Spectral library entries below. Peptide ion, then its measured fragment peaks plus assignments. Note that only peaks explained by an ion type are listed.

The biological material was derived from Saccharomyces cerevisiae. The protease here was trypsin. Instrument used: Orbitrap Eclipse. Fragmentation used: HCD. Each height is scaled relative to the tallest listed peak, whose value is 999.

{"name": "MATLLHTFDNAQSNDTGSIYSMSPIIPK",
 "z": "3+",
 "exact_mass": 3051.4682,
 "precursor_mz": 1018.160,
 "masses": [203.082,211.144,244.165,304.134,357.248,567.384,654.420,667.363,872.488,944.423,1030.500,1035.548,1144.536,1148.633,1215.572,1292.676,1343.641,1344.637],
 "heights": [67,150,999,73,106,262,155,115,338,141,131,601,196,130,329,192,298,323],
 "ann": ["b2","PI internal","y2","b3","y3","y5","y6","b6","y8","b18-NH3++","b9","y9","b10","y10","b11","y12","b12","b12 iso1"]}
Confidence: 99%

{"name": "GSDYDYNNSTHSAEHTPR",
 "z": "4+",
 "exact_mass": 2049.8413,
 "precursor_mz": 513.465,
 "masses": [175.118,185.055,203.064,242.076,251.102,255.640,260.087,272.171,279.097,373.216,394.124,399.201,450.875,467.726,505.233,508.964,510.279,518.250,520.164,543.572,552.761,561.766,597.928,598.260,609.782,610.278,618.790,639.320,666.803,667.302,675.810,710.356,748.345,748.831,749.340,757.342,797.384,805.855,806.342,814.855,934.442],
 "heights": [53,53,42,231,999,48,72,141,220,110,113,152,70,127,212,63,122,137,41,179,57,237,62,77,81,125,294,55,70,200,589,120,92,98,106,412,269,76,140,577,103],
 "ann": ["y1","SD-H2O internal","SD internal","b3-H2O","DY-CO internal","y4++","b3","y2","DY internal","y3","DYD internal","y7++","y12+++","y8++","y13+++","precursor-H2O++++","y4","y9++","b5-H2O","y14+++","y10-H2O++","y10++","y15+++","y15+++ iso1","y11-H2O++","y11-NH3++","y11++","y5","y12-H2O++","y12-NH3++","y12++","y6","y13-H2O++","y13-NH3++","y13-NH3++ iso1","y13++","y7","y14-H2O++","y14-NH3++","y14++","y8"]}
Confidence: 99%

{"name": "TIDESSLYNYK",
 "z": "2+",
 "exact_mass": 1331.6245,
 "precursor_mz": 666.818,
 "masses": [173.128,187.143,201.122,215.138,278.112,330.164,424.214,587.285,787.401,874.429,1003.479,1118.496],
 "heights": [56,999,82,126,46,57,70,89,70,142,70,706],
 "ann": ["SL-CO internal","a2","SL internal","b2","YN internal","b3","y3","y4","y6","y7","y8","y9"]}
Confidence: 99%

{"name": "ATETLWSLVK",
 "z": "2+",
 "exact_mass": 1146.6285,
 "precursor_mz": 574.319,
 "masses": [155.080,159.091,173.091,246.181,284.124,359.265,385.170,387.202,403.182,446.296,486.268,498.253,529.796,565.316,632.376,745.460,846.504,957.539,975.547],
 "heights": [228,63,307,168,229,112,87,102,119,470,66,58,71,218,816,405,999,218,908],
 "ann": ["b2-H2O","immonium W","b2","y2","b3-H2O","y3","b4-H2O","LWS internal","b4","y4","WSLV internal","b5-H2O","y9-H2O++","precursor-H2O++","y5","y6","y7","y8-H2O","y8"]}
Confidence: 99%